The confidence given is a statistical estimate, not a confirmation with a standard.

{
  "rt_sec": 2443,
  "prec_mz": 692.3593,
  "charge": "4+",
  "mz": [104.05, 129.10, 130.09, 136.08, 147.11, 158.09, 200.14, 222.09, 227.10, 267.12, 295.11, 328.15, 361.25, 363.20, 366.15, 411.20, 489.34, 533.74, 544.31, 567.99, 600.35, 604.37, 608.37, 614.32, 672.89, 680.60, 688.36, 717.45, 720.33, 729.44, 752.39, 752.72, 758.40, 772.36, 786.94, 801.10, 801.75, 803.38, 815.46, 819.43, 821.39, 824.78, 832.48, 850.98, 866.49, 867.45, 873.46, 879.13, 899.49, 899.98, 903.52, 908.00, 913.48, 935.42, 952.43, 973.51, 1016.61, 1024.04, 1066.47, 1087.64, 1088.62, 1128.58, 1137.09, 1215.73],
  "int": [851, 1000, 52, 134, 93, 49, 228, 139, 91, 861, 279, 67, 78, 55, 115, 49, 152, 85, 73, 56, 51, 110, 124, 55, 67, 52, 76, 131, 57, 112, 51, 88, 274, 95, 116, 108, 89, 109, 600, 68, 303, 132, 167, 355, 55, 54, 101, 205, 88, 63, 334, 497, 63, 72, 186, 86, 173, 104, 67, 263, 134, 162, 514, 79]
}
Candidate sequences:
1. MYAKPETMNAGDLEKALADLDKTIK (confidence 99%)
Modified residues: none
Elemental formula: C120H200N30O40S2
Error: +3.7 ppm
Matched intensity: 87%
Backbone bonds with an ion: 22 of 24
Protein's organism: Akkermansia muciniphila
Precursor neutral mass: 2765.408 Da
Annotation:
104.05 immonium M
129.10 y1-H2O
130.09 y1-NH3
136.08 immonium Y
147.11 y1
200.14 internal AK
227.10 internal PE
267.12 a2
295.11 b2
328.15 internal PET
361.25 y3
363.20 internal YAK
366.15 b3
411.20 b7++
489.34 y4
533.74 b9++
604.37 y5
608.37 y11++
672.89 y12++
717.45 y6
720.33 b6
729.44 y13++
758.40 y21+++
786.94 y14++
801.10 y22+++
803.38 b7-H2O
815.46 y15++
821.39 b7
824.78 y23+++
832.48 y7
850.98 y16++
879.13 y24+++
899.49 y17-NH3++
903.52 y8
908.00 y17++
952.43 b8
973.51 y18++
1016.61 y9
1024.04 y19++
1066.47 b9
1087.64 y10
1128.58 y21-NH3++
1137.09 y21++
1215.73 y11

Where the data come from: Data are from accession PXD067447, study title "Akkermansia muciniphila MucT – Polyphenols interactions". The biological material was derived from Akkermansia muciniphila ATCC BAA-835. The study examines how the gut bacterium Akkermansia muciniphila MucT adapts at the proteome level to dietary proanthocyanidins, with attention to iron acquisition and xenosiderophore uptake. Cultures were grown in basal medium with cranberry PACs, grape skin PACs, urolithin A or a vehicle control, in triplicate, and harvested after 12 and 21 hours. Cleavage enzyme: trypsin. For these measurements the instrument was Orbitrap Exploris 480 and fragmentation was done by HCD.